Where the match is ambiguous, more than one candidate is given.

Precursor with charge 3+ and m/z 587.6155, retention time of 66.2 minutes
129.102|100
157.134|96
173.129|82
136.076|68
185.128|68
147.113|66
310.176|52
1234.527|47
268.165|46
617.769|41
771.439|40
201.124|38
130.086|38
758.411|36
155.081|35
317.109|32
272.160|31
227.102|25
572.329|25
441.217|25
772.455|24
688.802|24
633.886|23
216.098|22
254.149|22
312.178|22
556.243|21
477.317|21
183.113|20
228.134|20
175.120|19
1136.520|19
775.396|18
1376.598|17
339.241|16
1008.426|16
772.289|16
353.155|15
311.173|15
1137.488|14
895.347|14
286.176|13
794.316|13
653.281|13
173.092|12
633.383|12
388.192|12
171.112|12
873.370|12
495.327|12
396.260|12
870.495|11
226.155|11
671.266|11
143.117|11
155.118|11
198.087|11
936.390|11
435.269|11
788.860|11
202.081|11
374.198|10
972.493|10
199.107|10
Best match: LATVAAPELTTDDMYK with a sodium ion in place of a proton (+21.982 Da); the site is not settled, 90%
Precursor neutral mass: 1759.825 Da
Assignments:
  129.102 y1-18
  130.086 y1-17
  136.076 imm Y
  143.117 int(VA-28)
  147.113 y1
  155.081 int(AT-18)
  157.134 a2
  171.112 int(VA)
  173.092 int(AT)
  173.129 int(TV-28)
  183.113 int(TV-18)
  185.128 b2
  201.124 int(TV)
  254.149 int(ATV-18)
  268.165 b3-18
  272.160 int(ATV)
  286.176 b3
  310.176 y2
  441.217 y3
  556.243 y4
  617.769 y10(2+)
  653.281 y11(2+)
  671.266 y5
  688.802 y12(2+)
  775.396 b8
  788.860 y14(2+)
  873.370 y7
  1234.527 y10
  1376.598 y12

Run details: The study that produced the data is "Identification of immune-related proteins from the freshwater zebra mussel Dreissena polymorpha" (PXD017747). The sample is from Dreissena polymorpha. The protease used was trypsin. The instrument in this experiment was Q Exactive HF.